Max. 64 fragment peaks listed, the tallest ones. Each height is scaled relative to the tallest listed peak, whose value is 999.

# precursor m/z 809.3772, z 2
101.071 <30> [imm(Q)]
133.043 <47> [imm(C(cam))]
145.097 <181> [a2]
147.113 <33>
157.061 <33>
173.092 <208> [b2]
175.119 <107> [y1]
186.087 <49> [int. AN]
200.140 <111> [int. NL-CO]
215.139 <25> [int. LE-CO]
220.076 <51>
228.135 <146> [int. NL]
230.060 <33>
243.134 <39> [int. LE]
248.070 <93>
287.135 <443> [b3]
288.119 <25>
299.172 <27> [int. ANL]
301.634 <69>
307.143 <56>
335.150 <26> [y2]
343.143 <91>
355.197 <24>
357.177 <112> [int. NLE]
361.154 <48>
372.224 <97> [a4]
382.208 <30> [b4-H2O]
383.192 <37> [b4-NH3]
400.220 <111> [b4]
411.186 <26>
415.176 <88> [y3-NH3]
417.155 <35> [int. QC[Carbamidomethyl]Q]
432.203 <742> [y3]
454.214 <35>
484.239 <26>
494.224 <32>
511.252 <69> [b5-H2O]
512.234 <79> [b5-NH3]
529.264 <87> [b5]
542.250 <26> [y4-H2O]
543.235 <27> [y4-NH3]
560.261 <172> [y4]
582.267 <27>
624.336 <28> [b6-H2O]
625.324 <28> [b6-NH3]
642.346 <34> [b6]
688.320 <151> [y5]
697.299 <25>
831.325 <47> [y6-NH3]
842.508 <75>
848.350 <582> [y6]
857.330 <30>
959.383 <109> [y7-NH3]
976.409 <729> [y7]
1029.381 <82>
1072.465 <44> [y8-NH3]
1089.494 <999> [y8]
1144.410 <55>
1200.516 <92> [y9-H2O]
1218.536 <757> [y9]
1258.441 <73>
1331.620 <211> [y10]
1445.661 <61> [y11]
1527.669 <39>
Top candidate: TANLELQC[Carbamidomethyl]QQPC[Carbamidomethyl]R
Match confidence: 99%
Modified residues: carbamidomethylation on C8 and carbamidomethylation on C12; Formula: C64H108N22O23S2; Error: -0.0 ppm; Share of listed intensity explained: 87%; Bonds covered: 11 of 12; Source protein: Fibrinogen gamma chain (fgg.S, A0A1L8HLM6); Location: 151-163; Observed mass: 1616.740 Da; Residues whose order the peaks leave open: T1-A2

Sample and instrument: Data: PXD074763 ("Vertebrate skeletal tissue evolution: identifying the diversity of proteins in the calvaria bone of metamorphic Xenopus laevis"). Material from Xenopus laevis was analysed. Sample details: material: calvaria bone (frontoparietal); time: stage NF60 (metamorphic tadpole). The protease used was trypsin. The instrument in this experiment was Q Exactive HF-X. Fragments with a clear isotope pattern were recalculated as singly charged ions.